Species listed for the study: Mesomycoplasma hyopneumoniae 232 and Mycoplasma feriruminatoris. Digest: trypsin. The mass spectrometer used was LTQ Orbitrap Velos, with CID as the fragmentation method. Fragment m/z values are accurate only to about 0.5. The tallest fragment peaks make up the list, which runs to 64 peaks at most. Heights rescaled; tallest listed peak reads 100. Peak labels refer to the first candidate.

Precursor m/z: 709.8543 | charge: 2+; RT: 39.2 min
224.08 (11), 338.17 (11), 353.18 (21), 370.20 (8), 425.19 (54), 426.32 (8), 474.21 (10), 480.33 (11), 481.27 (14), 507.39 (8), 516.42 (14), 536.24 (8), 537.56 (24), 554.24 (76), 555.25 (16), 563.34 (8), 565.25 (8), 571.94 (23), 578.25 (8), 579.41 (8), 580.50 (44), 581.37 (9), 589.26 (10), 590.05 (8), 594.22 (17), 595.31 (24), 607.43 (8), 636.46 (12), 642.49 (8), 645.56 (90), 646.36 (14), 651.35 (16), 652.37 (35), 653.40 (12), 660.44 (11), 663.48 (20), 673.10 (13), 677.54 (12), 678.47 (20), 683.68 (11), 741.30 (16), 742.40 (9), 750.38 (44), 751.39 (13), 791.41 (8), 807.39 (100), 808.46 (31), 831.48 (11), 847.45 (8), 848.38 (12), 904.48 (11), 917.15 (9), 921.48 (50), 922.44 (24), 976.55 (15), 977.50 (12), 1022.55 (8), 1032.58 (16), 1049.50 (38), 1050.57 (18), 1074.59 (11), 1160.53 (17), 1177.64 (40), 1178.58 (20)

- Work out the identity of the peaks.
  224.08: b(2)-H2O; 338.17: y(2); 353.18: b(3)-NH3; 370.20: b(3); 425.19: y(3); 426.32: y(3) isotope; 480.33: b(4)-H2O; 481.27: b(4)-NH3; 536.24: y(4)-H2O; 554.24: y(4); 555.25: y(4) isotope; 589.26: y(10)^2; 594.22: b(5)-H2O; 595.31: b(5)-NH3; 651.35: b(6)-H2O; 750.38: y(6); 751.39: y(6) isotope; 807.39: y(7); 808.46: y(7) isotope; 847.45: b(8)-H2O; 848.38: b(8)-NH3; 921.48: y(8); 922.44: y(8) isotope; 976.55: b(9)-H2O; 1049.50: y(9); 1050.57: y(9) isotope; 1160.53: y(10)-NH3; 1177.64: y(10); 1178.58: y(10) isotope

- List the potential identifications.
  QLQQNGPVESYR
Assignment confidence: 99%